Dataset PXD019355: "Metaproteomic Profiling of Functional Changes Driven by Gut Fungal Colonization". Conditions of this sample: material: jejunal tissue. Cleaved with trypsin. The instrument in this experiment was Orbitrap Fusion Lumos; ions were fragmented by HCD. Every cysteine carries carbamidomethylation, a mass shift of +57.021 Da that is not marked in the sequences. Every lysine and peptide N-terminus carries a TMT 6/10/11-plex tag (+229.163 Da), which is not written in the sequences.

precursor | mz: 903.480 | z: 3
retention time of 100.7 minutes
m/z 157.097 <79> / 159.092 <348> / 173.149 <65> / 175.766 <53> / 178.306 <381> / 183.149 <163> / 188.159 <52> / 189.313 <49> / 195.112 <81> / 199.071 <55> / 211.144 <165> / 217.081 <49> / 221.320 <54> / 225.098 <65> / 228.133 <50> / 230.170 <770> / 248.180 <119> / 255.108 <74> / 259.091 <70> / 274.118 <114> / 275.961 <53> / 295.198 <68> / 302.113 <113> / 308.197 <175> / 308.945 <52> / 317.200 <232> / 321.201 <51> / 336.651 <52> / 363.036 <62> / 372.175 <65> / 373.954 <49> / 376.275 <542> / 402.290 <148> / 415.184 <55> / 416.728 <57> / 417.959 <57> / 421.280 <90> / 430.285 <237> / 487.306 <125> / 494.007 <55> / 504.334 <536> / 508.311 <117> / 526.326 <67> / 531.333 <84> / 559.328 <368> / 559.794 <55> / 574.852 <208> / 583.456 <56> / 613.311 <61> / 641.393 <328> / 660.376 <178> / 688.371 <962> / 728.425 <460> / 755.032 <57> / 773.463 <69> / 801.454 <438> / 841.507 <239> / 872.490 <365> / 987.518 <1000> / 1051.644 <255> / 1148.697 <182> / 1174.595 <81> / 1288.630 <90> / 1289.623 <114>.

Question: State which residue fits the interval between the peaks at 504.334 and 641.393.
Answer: The match is histidine (H): gap 137.059, residue mass 137.059.

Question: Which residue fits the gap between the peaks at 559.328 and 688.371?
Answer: Observed difference: 129.043. Matching residue: glutamate (E). Residue mass: 129.043.

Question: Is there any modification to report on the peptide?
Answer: Nope.

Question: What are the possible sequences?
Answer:
#1 SIEELADWDGQSPPIISHQK | 99%

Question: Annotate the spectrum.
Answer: 376.275 = y1 +K; 504.334 = y2 +Q; 641.393 = y3 +H; 321.201 = y3²⁺; 728.425 = y4 +S; 841.507 = y5 +I; 1051.644 = y7 +PI; 526.326 = y7²⁺; 1148.697 = y8 +P; 574.852 = y8²⁺; 317.200 = b1 +S; 430.285 = b2 +I; 559.328 = b3 +E; 688.371 = b4 +E; 801.454 = b5 +L; 872.490 = b6 +A; 987.518 = b7 +D; 1288.630 = b9 +WD; 487.306 = y2-NH3; 402.290 = a2; 531.333 = a3; 660.376 = a4; 773.463 = a5; 183.149 = int(PI-CO); 195.112 = int(PP); 211.144 = int(PI); 225.098 = int(SH); 259.091 = int(EE); 274.118 = int(DW-CO); 302.113 = int(DW); 308.197 = int(PPI); 372.175 = int(IEE); 421.280 = int(PPII); 508.311 = int(PPIIS); 159.092 = immonium W; 230.170 = tag ion; 1289.623 = b9+i

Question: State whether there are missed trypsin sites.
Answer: The peptide contains none.